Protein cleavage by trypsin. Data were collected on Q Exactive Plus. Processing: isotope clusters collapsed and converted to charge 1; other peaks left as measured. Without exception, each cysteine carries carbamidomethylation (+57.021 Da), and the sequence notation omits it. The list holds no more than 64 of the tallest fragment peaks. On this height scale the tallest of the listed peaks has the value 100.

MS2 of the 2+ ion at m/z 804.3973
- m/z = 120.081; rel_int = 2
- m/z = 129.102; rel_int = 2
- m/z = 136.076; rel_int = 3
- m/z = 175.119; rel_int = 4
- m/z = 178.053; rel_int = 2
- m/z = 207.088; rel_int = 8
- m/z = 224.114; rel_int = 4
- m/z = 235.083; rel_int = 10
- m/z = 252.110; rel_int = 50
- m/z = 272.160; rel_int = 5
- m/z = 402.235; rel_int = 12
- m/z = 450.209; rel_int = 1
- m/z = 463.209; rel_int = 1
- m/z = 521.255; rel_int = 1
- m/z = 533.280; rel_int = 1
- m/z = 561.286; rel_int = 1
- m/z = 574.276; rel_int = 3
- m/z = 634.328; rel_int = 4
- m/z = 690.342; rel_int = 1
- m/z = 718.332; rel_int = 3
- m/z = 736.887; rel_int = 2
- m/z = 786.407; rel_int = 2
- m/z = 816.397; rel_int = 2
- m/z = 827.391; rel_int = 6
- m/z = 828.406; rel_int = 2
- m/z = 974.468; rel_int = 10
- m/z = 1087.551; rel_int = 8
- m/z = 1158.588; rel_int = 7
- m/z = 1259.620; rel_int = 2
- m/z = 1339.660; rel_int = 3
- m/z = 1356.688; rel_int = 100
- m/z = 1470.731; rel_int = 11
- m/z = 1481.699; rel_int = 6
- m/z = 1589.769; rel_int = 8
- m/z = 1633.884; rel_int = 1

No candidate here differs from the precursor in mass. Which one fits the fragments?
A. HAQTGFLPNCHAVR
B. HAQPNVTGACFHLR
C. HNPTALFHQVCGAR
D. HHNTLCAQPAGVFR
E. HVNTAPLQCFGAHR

Answer: C
Matched ions (b and y): 2 for A, 2 for B, 14 for C, 2 for D and 2 for E.

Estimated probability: 0.99
Peak identities:
120.081	immonium F
175.119	y1
224.114	a2
235.083	b2-NH3
252.110	b2
450.209	b4
463.209	y4
521.255	b5
634.328	b6
690.342	y6
827.391	y7
974.468	y8
1087.551	y9
1158.588	y10
1259.620	y11
1339.660	y12-NH3
1356.688	y12
1470.731	y13